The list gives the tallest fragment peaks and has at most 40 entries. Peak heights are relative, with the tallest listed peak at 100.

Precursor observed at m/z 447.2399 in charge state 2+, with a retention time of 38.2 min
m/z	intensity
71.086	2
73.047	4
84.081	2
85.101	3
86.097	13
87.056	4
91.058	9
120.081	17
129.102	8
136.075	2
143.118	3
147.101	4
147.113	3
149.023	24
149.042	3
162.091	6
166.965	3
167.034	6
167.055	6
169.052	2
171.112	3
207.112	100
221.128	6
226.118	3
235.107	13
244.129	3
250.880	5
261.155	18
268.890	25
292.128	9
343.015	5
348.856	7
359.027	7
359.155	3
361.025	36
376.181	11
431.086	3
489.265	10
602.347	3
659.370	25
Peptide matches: {"SFGLIDNK": "99%"}
Mods: none; Intensity explained: 60%; Backbone bonds with an ion: 6 of 7; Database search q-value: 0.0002; Species: Saccharomyces cerevisiae; Observed mass: 892.465 Da; Order not shown by the fragments: S1-F2
Matched peaks:
207.112	a2+
659.370	y6+
261.155	y2+
120.081	F immonium
235.107	b2+
86.097	L/I immonium
376.181	y3+
489.265	y4+
292.128	b3+
129.102	y1-H2O+
87.056	N immonium
244.129	y2-NH3+
143.118	GL-CO internal
359.155	y3-NH3+
171.112	GL internal
147.113	y1+
602.347	y5+
84.081	K-NH3 immonium

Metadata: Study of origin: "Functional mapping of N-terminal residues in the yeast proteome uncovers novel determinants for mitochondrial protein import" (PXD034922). The sample was obtained from Saccharomyces cerevisiae. Recorded for this sample: strain: BY4741; material: cells; genotype: MAK3-protein A tagged; treatment: bait Mak3p (NatC); extract: IgG affinity purification of translating ribosomes (sel-TRAP). The protein sample was treated with trypsin for digestion. Recorded with HCD fragmentation (instrument: Q Exactive).